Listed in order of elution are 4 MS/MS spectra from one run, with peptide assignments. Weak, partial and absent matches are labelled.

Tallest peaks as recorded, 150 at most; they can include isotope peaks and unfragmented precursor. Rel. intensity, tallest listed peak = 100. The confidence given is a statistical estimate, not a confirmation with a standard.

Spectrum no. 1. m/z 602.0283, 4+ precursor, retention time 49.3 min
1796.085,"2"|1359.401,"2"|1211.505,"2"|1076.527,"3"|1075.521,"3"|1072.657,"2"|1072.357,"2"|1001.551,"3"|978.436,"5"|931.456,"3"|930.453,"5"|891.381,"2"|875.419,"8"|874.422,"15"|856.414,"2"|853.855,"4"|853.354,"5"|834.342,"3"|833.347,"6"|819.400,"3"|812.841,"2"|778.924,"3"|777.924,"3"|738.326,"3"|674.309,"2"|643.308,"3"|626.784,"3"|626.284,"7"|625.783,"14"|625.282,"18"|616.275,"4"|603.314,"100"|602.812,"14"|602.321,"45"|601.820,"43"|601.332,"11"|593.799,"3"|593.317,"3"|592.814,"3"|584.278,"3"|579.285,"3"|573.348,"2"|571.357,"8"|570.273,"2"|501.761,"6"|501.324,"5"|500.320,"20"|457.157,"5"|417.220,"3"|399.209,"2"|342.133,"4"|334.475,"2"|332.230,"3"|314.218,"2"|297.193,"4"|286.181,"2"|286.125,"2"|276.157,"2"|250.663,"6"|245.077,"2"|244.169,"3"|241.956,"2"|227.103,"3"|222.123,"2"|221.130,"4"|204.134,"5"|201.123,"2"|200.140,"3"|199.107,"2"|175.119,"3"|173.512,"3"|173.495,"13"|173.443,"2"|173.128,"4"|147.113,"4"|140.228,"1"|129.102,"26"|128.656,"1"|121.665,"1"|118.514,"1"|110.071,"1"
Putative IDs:
- [Formyl]-M[Oxidation]KLPEHPEGGEPEDDEAPAKGK: about even
Annotated peaks: 110.071 (Imm-H); 129.102 (y1-H2O); 147.113 (y1); 204.134 (y2); 250.663 (y5 2+); 286.125 (b2-H2O); 286.181 (y6 2+); 297.193 (internal PAK); 314.218 (y3-H2O); 332.230 (y3); 342.133 (internal PED); 399.209 (b3-H2O); 417.220 (b3); 457.157 (internal PEDD); 500.320 (y5); 501.324 (y5 isotope); 571.357 (y6); 616.275 (b11-H2O 2+); 625.282 (b11 2+); 625.783 (b11 2+ isotope); 626.284 (b11 2+ 2nd isotope); 626.784 (b11 2+ 3rd isotope); 643.308 (b5); 738.326 (b13 2+); 853.354 (b15 2+); 853.855 (b15 2+ isotope); 930.453 (y9); 931.456 (y9 isotope)

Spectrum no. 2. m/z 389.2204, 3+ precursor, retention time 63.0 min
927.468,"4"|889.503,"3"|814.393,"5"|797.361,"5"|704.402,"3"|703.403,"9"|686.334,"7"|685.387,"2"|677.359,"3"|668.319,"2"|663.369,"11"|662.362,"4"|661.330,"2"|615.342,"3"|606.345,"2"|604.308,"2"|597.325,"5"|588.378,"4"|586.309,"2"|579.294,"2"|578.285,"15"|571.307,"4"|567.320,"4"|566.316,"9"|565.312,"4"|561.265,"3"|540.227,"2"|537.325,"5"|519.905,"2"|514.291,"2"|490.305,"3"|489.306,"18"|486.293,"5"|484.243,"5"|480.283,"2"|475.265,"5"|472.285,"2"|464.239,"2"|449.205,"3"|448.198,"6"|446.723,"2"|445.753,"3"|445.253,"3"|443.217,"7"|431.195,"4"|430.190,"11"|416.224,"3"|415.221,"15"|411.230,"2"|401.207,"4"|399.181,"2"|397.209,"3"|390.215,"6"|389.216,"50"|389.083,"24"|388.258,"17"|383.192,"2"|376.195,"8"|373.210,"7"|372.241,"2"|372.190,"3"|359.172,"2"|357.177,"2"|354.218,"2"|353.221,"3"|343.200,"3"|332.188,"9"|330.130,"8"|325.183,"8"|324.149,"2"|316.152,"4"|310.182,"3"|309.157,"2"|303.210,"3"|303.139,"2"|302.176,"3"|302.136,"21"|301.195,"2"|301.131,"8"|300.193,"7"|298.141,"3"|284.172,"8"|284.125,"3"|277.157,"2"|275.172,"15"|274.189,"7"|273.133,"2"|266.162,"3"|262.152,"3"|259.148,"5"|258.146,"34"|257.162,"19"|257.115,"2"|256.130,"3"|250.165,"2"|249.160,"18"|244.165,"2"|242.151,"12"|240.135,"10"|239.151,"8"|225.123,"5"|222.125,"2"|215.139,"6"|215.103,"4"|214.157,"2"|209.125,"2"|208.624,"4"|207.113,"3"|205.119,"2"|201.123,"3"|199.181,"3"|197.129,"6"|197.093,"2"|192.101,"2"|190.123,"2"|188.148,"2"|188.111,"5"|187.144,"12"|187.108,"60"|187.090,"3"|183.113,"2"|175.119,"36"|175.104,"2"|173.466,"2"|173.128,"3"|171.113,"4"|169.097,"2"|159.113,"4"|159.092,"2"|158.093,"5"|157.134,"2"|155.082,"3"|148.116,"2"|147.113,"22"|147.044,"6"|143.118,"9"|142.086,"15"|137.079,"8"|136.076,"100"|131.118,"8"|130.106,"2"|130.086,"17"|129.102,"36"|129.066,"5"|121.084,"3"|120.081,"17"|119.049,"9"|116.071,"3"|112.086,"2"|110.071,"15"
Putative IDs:
- YLK[Carboxymethyl]DVTLQK: more likely than not
Annotated peaks: 129.102 (y1-H2O); 130.086 (y1-NH3); 130.106 (y1-H2O isotope); 136.076 (Imm-Y); 137.079 (Imm-Y isotope); 147.113 (y1); 148.116 (y1 isotope); 249.160 (a2); 250.165 (a2 isotope); 257.162 (y2-H2O); 258.146 (y2-NH3); 259.148 (y2-NH3 isotope); 275.172 (y2); 277.157 (b2); 298.141 (internal DVT-H2O); 316.152 (internal DVT); 343.200 (y6-H2O 2+); 401.207 (internal K[Carboxymethyl]DV); 415.221 (internal LK[Carboxymethyl]D); 416.224 (internal LK[Carboxymethyl]D isotope); 445.253 (y7 2+); 445.753 (y7 2+ isotope); 472.285 (y4-NH3); 489.306 (y4); 490.305 (y4 isotope); 514.291 (internal LK[Carboxymethyl]DV); 561.265 (b4-NH3); 578.285 (b4); 588.378 (y5); 677.359 (b5); 685.387 (y6-H2O); 703.403 (y6); 704.402 (y6 isotope); 889.503 (y7)

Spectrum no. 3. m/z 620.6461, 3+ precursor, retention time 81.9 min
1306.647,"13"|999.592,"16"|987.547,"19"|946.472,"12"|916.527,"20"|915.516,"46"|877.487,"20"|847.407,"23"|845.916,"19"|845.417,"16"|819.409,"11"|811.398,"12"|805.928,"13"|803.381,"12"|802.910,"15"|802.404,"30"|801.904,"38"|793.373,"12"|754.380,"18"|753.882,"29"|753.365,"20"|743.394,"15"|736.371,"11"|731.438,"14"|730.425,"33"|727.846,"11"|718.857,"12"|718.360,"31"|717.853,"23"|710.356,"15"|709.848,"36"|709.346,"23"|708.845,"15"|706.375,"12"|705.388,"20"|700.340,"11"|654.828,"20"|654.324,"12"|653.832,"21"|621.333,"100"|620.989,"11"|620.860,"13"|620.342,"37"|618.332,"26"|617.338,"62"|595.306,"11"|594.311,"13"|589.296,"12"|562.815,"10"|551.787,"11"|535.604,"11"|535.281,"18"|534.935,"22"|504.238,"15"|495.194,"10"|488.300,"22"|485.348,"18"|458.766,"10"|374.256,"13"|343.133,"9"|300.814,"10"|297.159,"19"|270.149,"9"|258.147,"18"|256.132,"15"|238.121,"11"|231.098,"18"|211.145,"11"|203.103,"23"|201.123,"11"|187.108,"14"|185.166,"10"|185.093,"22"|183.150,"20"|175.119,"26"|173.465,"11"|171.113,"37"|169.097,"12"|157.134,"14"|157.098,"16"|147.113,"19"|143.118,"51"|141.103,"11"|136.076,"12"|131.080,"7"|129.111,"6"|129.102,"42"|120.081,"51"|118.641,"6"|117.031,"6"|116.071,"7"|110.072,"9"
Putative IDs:
- GLSPAQADS[Formyl]QFLENAKR: highly likely
Annotated peaks: 120.081 (Imm-F); 143.118 (a2); 171.113 (b2); 175.119 (y1); 238.121 (internal SPA-H2O); 256.132 (internal SPA); 258.147 (b3); 297.159 (internal PAQ); 374.256 (y3); 488.300 (y4); 534.935 (y14 3+); 551.787 (y9-H2O 2+); 617.338 (y5); 653.832 (y11 2+); 708.845 (y12-H2O 2+); 709.346 (y12-NH3 2+); 709.848 (y12-NH3 2+ isotope); 710.356 (y12-NH3 2+ 2nd isotope); 717.853 (y12 2+); 718.360 (y12 2+ isotope); 718.857 (y12 2+ 2nd isotope); 730.425 (y6); 753.365 (y13 2+); 793.373 (y14-NH3 2+); 801.904 (y14 2+); 802.404 (y14 2+ isotope); 802.910 (y14 2+ 2nd isotope); 845.417 (y15 2+); 845.916 (y15 2+ isotope); 877.487 (y7); 987.547 (y8-H2O); 1306.647 (y11)

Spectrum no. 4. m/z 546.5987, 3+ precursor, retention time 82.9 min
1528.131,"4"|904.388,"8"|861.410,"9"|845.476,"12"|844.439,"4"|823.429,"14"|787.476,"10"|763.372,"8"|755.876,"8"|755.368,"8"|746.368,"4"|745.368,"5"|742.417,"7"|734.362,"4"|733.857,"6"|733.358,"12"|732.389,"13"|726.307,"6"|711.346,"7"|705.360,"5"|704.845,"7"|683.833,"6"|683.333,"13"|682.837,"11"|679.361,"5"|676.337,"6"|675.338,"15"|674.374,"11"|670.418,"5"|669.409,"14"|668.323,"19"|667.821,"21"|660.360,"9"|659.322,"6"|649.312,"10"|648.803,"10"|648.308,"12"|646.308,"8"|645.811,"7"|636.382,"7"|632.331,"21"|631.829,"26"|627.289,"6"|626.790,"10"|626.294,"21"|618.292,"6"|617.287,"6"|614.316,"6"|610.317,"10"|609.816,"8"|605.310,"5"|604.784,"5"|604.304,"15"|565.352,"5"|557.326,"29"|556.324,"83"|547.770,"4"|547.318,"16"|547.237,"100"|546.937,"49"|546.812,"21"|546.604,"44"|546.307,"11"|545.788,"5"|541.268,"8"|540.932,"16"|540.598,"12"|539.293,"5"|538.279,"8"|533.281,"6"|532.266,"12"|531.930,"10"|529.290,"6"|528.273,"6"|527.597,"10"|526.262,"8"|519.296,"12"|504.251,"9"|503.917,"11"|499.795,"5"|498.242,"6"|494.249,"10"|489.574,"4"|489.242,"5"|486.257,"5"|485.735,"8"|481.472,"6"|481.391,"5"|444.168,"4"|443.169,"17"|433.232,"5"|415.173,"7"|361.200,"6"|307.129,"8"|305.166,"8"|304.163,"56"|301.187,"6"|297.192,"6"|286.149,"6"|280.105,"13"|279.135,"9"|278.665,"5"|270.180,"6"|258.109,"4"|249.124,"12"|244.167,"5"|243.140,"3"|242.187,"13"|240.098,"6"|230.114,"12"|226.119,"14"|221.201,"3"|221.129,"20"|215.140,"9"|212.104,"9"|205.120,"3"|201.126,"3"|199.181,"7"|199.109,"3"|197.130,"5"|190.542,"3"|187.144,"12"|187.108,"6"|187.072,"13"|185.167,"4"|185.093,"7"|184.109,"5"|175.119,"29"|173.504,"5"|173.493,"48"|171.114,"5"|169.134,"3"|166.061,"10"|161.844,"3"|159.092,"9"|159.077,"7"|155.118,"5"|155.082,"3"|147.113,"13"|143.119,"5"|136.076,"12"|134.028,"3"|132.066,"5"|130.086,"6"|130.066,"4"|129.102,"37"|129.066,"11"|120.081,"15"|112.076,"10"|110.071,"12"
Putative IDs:
- GATLALTQVTPQDER with a calcium ion in place of two protons (+37.947 Da) (unlocalised): less likely
Annotated peaks: 129.066 (b2); 175.119 (y1); 212.104 (b3-H2O); 230.114 (b3); 286.149 (y2-H2O); 304.163 (y2); 305.166 (y2 isotope); 503.917 (y13 3+); 504.251 (y13 3+ isotope); 527.597 (y14 3+); 540.598 (precursor-H2O 3+); 540.932 (precursor-NH3 3+); 541.268 (precursor-NH3 3+ isotope); 546.604 (precursor 3+); 546.937 (precursor 3+ isotope); 648.308 (y11 2+); 704.845 (y12 2+); 755.368 (y13 2+); 755.876 (y13 2+ isotope)

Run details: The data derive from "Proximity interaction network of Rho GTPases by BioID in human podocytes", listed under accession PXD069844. The specimen is from Homo sapiens. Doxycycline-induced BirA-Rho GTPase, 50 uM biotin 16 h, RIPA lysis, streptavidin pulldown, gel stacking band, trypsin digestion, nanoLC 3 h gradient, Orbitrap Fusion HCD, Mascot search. Experimental condition: material: immortalized podocytes, streptavidin pulldown; treatment: BioID bait Cdc42; genotype: wild type. The protease used was trypsin. MS used: Orbitrap Fusion.